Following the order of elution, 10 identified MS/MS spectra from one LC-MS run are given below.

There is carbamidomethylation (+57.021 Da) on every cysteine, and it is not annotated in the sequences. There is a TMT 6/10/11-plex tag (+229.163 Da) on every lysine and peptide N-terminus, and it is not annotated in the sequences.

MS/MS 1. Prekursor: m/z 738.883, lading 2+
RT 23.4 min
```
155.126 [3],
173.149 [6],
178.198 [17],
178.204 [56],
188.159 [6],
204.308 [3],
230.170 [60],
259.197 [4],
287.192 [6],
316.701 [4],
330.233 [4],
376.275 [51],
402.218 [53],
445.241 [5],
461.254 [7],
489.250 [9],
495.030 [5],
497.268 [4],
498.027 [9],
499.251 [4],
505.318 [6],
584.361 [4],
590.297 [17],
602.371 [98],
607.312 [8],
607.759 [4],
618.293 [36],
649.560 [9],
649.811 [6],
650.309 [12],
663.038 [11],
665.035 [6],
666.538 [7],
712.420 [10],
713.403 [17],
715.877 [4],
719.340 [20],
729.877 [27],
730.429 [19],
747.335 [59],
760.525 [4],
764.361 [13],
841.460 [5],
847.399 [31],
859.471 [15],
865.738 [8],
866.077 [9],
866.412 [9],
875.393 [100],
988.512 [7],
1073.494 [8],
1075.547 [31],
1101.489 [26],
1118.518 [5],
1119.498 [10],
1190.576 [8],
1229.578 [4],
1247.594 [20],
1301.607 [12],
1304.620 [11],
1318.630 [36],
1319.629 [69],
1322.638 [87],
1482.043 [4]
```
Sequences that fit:
- GDSEEQPEK - very strong
Ions assigned: 230.170 intact tag; 259.197 a(1); 287.192 b(1); 376.275 y(1); 402.218 b(2); 461.254 a(3); 489.250 b(3); 505.318 y(2); 584.361 y(3)-H2O; 590.297 a(4); 602.371 y(3); 618.293 b(4); 712.420 y(4)-H2O; 713.403 y(4)-NH3; 719.340 a(5); 729.877 precursor-H2O 2+; 730.429 y(4); 747.335 b(5); 841.460 y(5)-H2O; 847.399 a(6); 859.471 y(5); 875.393 b(6); 988.512 y(6); 1073.494 a(8); 1075.547 y(7); 1101.489 b(8); 1190.576 y(8)

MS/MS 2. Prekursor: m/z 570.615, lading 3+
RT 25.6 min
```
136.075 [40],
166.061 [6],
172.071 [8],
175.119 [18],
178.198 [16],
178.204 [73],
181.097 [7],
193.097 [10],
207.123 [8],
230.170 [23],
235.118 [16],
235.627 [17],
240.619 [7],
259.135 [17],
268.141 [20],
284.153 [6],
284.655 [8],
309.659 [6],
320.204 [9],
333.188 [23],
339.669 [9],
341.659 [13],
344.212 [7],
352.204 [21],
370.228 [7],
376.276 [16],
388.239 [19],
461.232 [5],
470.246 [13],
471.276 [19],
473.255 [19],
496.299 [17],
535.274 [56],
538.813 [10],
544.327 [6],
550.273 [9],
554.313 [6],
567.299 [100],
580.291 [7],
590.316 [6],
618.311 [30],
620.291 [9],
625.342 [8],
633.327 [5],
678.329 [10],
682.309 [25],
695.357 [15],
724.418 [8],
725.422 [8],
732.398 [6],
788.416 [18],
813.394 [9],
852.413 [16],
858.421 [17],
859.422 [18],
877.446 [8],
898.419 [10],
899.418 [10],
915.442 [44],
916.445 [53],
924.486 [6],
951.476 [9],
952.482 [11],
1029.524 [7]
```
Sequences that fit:
- GTM(ox)M(ox)IGYQPHGTR - very strong
Ions assigned: 136.075 Imm-Y; 175.119 y(1); 207.123 internal PH-CO; 230.170 intact tag; 235.118 internal PH; 235.627 y(4) 2+; 284.153 y(5) 2+; 333.188 y(3); 339.669 y(6)-NH3 2+; 370.228 b(2)-H2O; 388.239 b(2); 470.246 y(4); 471.276 b(3)-CH4SO; 535.274 b(3); 550.273 y(5)-NH3; 567.299 y(5); 618.311 b(4)-CH4SO; 678.329 y(6)-NH3; 682.309 b(4); 695.357 y(6); 788.416 b(6)-CH4SO; 852.413 b(6); 858.421 y(7); 859.422 y(7) iso1; 898.419 y(8)-NH3; 899.418 y(8)-NH3 iso1; 915.442 y(8); 951.476 b(7)-CH4SO; 952.482 b(7)-CH4SO iso1

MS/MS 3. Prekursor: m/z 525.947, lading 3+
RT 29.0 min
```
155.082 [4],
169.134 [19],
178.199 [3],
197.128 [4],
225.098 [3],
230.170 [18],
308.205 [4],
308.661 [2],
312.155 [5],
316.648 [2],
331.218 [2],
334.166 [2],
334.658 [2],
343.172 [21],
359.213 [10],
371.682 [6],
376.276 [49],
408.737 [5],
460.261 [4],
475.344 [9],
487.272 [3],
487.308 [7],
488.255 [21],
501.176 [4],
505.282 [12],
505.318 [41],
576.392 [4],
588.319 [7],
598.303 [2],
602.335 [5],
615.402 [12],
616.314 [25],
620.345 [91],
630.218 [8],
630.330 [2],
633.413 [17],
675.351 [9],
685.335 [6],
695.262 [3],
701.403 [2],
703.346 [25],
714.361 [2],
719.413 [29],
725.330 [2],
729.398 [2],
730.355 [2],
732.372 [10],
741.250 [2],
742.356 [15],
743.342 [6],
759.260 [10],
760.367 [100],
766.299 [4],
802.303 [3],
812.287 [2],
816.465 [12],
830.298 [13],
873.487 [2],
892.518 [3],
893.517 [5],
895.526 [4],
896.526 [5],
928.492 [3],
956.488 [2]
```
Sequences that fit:
- EEQSGPVDEK - very strong
Ions assigned: 155.082 internal GP; 169.134 internal PV-CO; 197.128 internal PV; 230.170 intact tag; 312.155 internal PVD; 331.218 a(1); 359.213 b(1); 376.276 y(1); 408.737 y(5) 2+; 460.261 a(2); 487.308 y(2)-H2O; 488.255 b(2); 505.318 y(2); 588.319 a(3); 598.303 b(3)-H2O; 602.335 y(3)-H2O; 616.314 b(3); 620.345 y(3); 675.351 a(4); 685.335 b(4)-H2O; 701.403 y(4)-H2O; 703.346 b(4); 719.413 y(4); 732.372 a(5); 742.356 b(5)-H2O; 743.342 b(5)-NH3; 760.367 b(5); 816.465 y(5); 873.487 y(6); 928.492 a(7); 956.488 b(7)

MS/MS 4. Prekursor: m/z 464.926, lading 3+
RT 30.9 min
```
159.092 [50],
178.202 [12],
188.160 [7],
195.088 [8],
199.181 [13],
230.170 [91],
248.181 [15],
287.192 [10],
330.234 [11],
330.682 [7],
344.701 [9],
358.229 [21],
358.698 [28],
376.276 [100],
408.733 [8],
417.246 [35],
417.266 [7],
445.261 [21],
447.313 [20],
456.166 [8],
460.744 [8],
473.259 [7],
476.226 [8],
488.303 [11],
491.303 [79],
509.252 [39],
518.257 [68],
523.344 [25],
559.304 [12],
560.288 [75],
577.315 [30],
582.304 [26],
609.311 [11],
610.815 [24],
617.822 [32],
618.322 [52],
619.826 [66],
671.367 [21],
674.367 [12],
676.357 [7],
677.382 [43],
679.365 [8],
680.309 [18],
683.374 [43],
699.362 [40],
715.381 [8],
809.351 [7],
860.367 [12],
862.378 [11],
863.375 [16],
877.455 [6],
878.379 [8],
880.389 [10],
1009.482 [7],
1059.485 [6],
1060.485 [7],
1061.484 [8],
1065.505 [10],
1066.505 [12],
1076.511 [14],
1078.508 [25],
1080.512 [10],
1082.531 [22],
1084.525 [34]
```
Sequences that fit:
- GASDRWDK - very strong
Ions assigned: 159.092 Imm-W; 230.170 intact tag; 287.192 b(1); 330.234 a(2); 330.682 y(3)-NH3 2+; 358.229 b(2); 358.698 b(5) 2+; 376.276 y(1); 408.733 y(4)-NH3 2+; 417.246 y(4) 2+; 417.266 a(3); 445.261 b(3); 491.303 y(2); 509.252 b(7) 2+; 560.288 b(4); 677.382 y(3); 699.362 b(5)-NH3

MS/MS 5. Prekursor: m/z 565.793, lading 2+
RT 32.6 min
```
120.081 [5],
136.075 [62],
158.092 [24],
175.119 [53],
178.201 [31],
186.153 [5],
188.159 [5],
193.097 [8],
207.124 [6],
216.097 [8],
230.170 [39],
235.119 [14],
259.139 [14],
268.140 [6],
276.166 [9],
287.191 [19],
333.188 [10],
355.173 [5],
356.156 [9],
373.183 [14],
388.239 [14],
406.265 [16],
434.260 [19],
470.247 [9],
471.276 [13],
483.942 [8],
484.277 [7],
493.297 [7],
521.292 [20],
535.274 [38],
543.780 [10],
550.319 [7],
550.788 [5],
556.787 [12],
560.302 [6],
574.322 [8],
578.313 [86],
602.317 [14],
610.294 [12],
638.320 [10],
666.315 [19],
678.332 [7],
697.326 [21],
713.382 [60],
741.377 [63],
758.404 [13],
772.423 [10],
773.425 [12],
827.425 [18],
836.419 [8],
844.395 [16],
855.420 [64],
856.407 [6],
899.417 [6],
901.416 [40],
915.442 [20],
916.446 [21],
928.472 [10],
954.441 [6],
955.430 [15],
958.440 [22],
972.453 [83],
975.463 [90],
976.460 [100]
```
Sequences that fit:
- GFSGYNTR - very strong
Ions assigned: 120.081 Imm-F; 136.075 Imm-Y; 158.092 y(1)-NH3; 175.119 y(1); 230.170 intact tag; 259.139 y(2)-NH3; 276.166 y(2); 287.191 b(1); 373.183 y(3)-NH3; 406.265 a(2); 434.260 b(2); 493.297 a(3); 521.292 b(3); 550.319 a(4); 556.787 precursor-H2O 2+; 560.302 b(4)-H2O; 578.313 b(4); 610.294 y(5); 697.326 y(6); 713.382 a(5); 741.377 b(5); 827.425 a(6); 844.395 y(7); 855.420 b(6)
Looks chimeric with: GTM(ox)MIGYQPHGTR/3 at m/z 565.28, with 333.188 y(3); 388.239 b(2); 470.247 y(4); 535.274 b(3); 666.315 b(4); 836.419 b(6); 915.442 y(8)

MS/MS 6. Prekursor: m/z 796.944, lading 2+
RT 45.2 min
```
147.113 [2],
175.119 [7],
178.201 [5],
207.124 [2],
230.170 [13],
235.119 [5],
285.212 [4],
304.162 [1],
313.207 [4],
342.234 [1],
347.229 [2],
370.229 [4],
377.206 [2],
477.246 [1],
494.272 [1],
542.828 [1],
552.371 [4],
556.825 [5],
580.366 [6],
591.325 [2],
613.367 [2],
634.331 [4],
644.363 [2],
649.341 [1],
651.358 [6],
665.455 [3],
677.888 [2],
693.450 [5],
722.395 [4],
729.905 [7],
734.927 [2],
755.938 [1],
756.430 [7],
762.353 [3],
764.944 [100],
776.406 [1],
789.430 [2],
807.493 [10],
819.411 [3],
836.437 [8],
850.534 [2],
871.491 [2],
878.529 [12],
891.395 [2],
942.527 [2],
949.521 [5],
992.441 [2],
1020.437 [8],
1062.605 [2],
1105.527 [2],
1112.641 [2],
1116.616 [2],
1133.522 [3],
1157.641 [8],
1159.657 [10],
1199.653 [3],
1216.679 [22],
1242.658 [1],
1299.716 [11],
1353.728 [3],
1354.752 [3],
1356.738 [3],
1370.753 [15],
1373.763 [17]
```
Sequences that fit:
- M(ox)GPLINAPHLER - very strong
Ions assigned: 175.119 y(1); 230.170 intact tag; 304.162 y(2); 370.229 b(2)-CH4SO; 377.206 b(1); 477.246 internal PHLE; 580.366 b(4)-CH4SO; 634.331 y(5)-NH3; 644.363 b(4); 651.358 y(5); 693.450 b(5)-CH4SO; 722.395 y(6); 764.944 precursor-CH4SO 2+; 807.493 b(6)-CH4SO; 819.411 y(7)-NH3; 836.437 y(7); 871.491 b(6); 878.529 b(7)-CH4SO; 942.527 b(7); 949.521 y(8); 1062.605 y(9); 1112.641 b(9)-CH4SO; 1159.657 y(10); 1199.653 y(11)-NH3; 1216.679 y(11)

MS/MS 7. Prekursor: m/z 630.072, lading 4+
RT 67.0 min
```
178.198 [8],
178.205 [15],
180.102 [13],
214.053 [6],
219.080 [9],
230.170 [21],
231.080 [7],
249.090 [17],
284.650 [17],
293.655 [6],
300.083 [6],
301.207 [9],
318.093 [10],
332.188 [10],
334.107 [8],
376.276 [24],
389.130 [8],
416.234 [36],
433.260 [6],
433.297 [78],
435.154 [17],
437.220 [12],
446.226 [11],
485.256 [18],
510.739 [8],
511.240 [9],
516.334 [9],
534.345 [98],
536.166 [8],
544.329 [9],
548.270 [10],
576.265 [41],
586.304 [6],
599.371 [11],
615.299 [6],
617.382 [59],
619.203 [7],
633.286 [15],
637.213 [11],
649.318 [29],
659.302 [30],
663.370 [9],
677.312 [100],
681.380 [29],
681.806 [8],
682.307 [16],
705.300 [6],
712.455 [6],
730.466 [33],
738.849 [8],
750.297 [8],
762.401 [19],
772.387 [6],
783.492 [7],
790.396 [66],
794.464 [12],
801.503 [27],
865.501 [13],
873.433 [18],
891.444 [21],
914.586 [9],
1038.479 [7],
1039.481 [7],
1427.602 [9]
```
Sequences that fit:
- ADCTITM(ox)ADSDLLALM(ox)TGK - very strong
Ions assigned: 219.080 internal M(ox)A; 230.170 intact tag; 231.080 internal TM(ox)-H2O; 249.090 internal TM(ox); 300.083 internal DSD-H2O; 301.207 b(1); 318.093 internal DSD; 332.188 y(4)-H2O 2+; 334.107 internal M(ox)AD; 376.276 y(1); 389.130 internal ADSD; 416.234 b(2); 433.297 y(2); 435.154 internal TM(ox)AD; 516.334 y(3)-H2O; 534.345 y(3); 548.270 a(3); 576.265 b(3); 617.382 y(4)-CH4SO; 649.318 a(4); 659.302 b(4)-H2O; 663.370 y(4)-H2O; 677.312 b(4); 681.380 y(4); 730.466 y(5)-CH4SO; 762.401 a(5); 772.387 b(5)-H2O; 790.396 b(5); 794.464 y(5); 801.503 y(6)-CH4SO; 865.501 y(6); 873.433 b(6)-H2O; 891.444 b(6); 914.586 y(7)-CH4SO; 1038.479 b(7); 1039.481 b(7) iso1

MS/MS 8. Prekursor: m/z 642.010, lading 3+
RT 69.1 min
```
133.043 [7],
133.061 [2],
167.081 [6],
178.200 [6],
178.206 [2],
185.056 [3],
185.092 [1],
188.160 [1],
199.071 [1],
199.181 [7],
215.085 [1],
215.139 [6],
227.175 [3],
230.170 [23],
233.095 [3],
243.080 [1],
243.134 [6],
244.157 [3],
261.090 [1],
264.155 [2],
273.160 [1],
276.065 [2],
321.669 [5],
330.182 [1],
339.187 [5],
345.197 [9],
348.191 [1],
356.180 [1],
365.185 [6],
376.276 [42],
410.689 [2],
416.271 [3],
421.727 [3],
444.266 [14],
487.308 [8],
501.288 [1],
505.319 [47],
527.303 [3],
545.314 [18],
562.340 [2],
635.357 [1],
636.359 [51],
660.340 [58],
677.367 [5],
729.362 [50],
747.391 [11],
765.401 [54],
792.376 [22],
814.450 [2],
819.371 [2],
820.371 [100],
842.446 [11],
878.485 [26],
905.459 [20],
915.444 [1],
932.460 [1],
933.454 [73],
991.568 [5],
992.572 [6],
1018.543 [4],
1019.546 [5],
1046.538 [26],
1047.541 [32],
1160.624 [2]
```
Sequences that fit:
- DVTDCLLIEMEK - very strong
Ions assigned: 133.043 Imm-C(cam); 199.181 internal LL-CO; 215.139 internal IE-CO; 227.175 internal LL; 230.170 intact tag; 233.095 internal EM-CO; 243.080 internal EM-H2O; 243.134 internal IE; 244.157 y(2)-H2O 2+; 261.090 internal EM; 276.065 internal DC; 345.197 b(1); 376.276 y(1); 416.271 a(2); 444.266 b(2); 487.308 y(2)-H2O; 505.319 y(2); 527.303 b(3)-H2O; 545.314 b(3); 636.359 y(3); 660.340 b(4); 747.391 y(4)-H2O; 765.401 y(4); 792.376 a(5); 820.371 b(5); 878.485 y(5); 905.459 a(6); 915.444 b(6)-H2O; 933.454 b(6); 991.568 y(6); 992.572 y(6) iso1; 1018.543 a(7); 1019.546 a(7) iso1; 1046.538 b(7); 1047.541 b(7) iso1

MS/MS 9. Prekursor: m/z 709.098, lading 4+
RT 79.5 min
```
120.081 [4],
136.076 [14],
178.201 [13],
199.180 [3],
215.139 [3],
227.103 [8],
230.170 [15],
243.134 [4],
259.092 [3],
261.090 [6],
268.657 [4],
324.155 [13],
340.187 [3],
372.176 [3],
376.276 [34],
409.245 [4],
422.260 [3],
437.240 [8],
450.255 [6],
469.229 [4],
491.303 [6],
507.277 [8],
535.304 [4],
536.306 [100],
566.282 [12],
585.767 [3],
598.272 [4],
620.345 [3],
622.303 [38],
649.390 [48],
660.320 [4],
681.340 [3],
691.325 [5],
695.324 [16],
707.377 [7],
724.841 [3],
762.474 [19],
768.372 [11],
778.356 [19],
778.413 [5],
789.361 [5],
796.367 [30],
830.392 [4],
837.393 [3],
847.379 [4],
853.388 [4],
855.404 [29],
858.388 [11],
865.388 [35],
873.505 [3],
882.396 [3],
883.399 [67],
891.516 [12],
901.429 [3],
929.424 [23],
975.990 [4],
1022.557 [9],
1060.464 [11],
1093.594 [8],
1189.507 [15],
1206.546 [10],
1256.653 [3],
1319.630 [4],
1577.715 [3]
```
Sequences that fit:
- GYGDSSSPPEIEEYAMELLCK - very strong
Ions assigned: 136.076 Imm-Y; 215.139 internal EI-CO; 227.103 internal PE; 230.170 intact tag; 243.134 internal EI; 259.092 internal EE; 261.090 internal ME; 268.657 y(2) 2+; 324.155 internal PPE; 340.187 internal PEI; 372.176 internal EIE; 376.276 y(1); 422.260 a(2); 437.240 internal PPEI; 450.255 b(2); 469.229 internal PEIE; 507.277 b(3); 536.306 y(2); 566.282 internal PPEIE; 598.272 internal PEIEE; 622.303 b(4); 649.390 y(3); 691.325 b(5)-H2O; 695.324 internal PPEIEE; 762.474 y(4); 768.372 a(6); 778.356 b(6)-H2O; 796.367 b(6); 855.404 a(7); 865.388 b(7)-H2O; 873.505 y(5)-H2O; 883.399 b(7); 891.516 y(5); 975.990 y(14) 2+; 1022.557 y(6); 1093.594 y(7); 1206.546 b(10); 1256.653 y(8); 1319.630 b(11); 1577.715 b(13)

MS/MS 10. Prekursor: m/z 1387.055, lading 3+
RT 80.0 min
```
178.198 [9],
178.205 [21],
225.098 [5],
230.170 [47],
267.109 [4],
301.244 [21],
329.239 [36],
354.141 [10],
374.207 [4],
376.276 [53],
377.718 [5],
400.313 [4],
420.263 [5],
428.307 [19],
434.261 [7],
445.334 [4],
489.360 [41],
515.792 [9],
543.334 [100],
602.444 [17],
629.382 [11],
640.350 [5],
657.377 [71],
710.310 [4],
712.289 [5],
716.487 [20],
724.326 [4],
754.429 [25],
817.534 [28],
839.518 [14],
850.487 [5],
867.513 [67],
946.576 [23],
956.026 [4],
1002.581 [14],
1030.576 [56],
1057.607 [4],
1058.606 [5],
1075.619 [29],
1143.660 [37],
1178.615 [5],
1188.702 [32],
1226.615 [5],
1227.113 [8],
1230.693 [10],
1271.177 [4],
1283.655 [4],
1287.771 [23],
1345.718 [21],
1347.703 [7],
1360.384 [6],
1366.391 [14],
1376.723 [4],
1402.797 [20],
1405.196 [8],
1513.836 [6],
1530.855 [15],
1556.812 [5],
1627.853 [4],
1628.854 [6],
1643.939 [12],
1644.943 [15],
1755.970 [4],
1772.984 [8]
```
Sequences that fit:
- VVDNPIYLSDM(ox)GAALTGAESHELQDVLEETNILK - very strong
Ions assigned: 225.098 internal SH; 230.170 intact tag; 267.109 internal HE; 301.244 a(1); 329.239 b(1); 354.141 internal ESH; 374.207 internal PIY; 376.276 y(1); 400.313 a(2); 428.307 b(2); 489.360 y(2); 543.334 b(3); 602.444 y(3); 629.382 a(4); 640.350 b(4)-NH3; 657.377 b(4); 716.487 y(4); 754.429 b(5); 817.534 y(5); 839.518 a(6); 850.487 b(6)-NH3; 867.513 b(6); 946.576 y(6); 1002.581 a(7); 1030.576 b(7); 1057.607 y(7)-H2O; 1058.606 y(7)-H2O iso1; 1075.619 y(7); 1143.660 b(8); 1188.702 y(8); 1230.693 b(9); 1287.771 y(9); 1345.718 b(10); 1402.797 y(10); 1513.836 y(11)-NH3; 1530.855 y(11); 1556.812 b(13)-CH4SO; 1627.853 b(14)-CH4SO; 1628.854 b(14)-CH4SO iso1; 1643.939 y(12); 1644.943 y(12) iso1; 1755.970 y(13)-NH3; 1772.984 y(13)

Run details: Material from Mus musculus was analysed. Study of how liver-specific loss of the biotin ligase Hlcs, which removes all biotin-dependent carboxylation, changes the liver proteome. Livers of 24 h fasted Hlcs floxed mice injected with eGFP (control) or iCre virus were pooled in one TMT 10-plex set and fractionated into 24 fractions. Digest: trypsin. Data were collected with HCD fragmentation on Orbitrap Fusion Lumos.